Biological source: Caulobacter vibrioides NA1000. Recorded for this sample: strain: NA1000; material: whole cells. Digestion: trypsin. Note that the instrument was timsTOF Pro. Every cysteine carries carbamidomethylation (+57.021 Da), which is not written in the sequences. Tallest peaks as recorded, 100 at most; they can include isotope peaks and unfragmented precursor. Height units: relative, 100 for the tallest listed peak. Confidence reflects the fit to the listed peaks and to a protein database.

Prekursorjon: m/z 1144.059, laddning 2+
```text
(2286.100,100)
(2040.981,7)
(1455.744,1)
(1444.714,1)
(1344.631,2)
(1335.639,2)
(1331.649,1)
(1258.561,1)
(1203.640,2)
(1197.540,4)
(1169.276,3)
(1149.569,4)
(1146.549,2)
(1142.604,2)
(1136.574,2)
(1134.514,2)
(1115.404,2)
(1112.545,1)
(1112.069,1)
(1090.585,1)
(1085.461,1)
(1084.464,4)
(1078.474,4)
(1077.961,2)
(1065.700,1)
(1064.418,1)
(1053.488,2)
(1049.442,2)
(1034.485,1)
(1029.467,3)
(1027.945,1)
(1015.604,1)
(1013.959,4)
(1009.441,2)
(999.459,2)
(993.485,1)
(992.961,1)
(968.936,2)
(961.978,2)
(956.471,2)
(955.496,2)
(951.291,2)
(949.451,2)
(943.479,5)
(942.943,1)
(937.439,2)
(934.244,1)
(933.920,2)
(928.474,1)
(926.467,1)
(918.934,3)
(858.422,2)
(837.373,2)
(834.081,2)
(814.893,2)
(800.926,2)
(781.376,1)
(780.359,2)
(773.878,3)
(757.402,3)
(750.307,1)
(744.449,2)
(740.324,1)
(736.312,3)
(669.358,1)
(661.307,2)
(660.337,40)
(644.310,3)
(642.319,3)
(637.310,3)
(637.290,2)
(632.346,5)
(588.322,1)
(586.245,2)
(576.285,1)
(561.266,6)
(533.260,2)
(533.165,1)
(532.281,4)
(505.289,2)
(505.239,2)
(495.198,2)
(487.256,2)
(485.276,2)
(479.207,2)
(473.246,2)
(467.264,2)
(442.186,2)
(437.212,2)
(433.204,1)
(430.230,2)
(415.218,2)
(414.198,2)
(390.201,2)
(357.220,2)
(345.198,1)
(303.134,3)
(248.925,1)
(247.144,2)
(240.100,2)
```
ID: FVEQGVPSVFLM(ox)TGFQNGGEK
Conf.: 99%
Modifications: oxidation on M12 | Elemental formula: C103H155N25O32S | Calculated monoisotopic mass: 2286.0991 Da | Backbone bonds with an ion: 10 of 20 | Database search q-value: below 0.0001 | Residues the ladder does not order: F1-V2, Q4-G5, S8-V9, T13-N17, G18-K21
Annotation:
mz,ion
660.34,b6
2040.98,y19
561.27,b5
943.48,b9
1084.46,y10
1197.54,y11
642.32,b6-H2O
757.40,b7
247.14,b2
956.47,y18^2+
937.44,y9
414.20,int. VEQG
1203.64,b11
1344.63,y12
390.20,y4
1085.46,y10 M+1
926.47,b9-NH3